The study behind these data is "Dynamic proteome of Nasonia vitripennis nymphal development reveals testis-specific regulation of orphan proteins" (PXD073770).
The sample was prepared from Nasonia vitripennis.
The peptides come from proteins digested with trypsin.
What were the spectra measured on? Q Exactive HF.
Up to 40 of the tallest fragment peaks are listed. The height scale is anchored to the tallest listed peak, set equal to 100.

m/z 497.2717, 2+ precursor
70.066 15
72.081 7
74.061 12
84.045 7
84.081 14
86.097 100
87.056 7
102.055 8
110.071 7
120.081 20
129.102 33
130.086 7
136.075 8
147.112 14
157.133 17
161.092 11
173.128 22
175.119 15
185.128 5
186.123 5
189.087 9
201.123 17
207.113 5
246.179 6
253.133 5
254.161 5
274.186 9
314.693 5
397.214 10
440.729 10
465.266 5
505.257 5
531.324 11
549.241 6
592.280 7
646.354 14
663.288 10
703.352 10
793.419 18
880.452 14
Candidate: LSFDAQGKK 0.99
Modified residues: none
Elemental formula: C44H72N12O14
Calculated monoisotopic mass: 992.5291 Da
Precursor mass error: -0.2 ppm
Share of listed intensity explained: 61%
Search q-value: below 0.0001
Taxon: Nasonia vitripennis
Precursor neutral mass: 992.529 Da
Fragment assignments: 147.112 (y_1); 531.324 (y_5); 646.354 (y_6); 793.419 (y_7); 397.214 (y_7^2+); 880.452 (y_8); 440.729 (y_8^2+); 201.123 (b_2); 129.102 (y_1-H2O); 130.086 (y_1-NH3); 173.128 (a_2); 186.123 (internal-GK); 84.045 (imm(Q-NH3)); 84.081 (imm(K-NH3)); 86.097 (imm(L/I)); 120.081 (imm(F))